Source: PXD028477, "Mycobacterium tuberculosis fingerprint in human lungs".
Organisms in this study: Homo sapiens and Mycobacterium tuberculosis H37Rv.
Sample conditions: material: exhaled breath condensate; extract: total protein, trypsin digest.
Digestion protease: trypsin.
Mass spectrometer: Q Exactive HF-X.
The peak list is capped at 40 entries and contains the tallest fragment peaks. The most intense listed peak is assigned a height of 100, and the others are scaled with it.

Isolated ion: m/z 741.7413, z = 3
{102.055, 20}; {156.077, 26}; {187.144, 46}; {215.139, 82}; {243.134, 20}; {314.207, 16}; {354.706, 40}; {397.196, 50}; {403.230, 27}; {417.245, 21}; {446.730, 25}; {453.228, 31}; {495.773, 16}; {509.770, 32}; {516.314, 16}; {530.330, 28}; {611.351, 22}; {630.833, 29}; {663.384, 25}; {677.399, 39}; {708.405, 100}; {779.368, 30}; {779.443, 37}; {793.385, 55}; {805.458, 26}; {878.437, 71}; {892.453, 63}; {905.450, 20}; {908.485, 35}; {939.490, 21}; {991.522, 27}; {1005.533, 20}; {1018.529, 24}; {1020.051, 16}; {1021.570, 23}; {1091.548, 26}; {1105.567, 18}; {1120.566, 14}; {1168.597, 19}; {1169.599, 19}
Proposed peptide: LAPPSSHQGTIIIEAPPELPR - 90%
Modifications: none; Error: -1.7 ppm; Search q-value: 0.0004
Peak identities: 102.055 (immonium E); 354.706 (y6 2+); 611.351 (y5); 708.405 (y6); 779.443 (y7); 908.485 (y8); 1020.051 (y19 2+); 1021.570 (y9)
Probable co-eluting peptide: LGEHNIEVLEGNEQFINAAK, charge 3, m/z 742.38; its peaks: 403.230 (y4); 516.314 (y5); 663.384 (y6); 793.385 (b7); 892.453 (b8); 1005.533 (b9); 1091.548 (y10)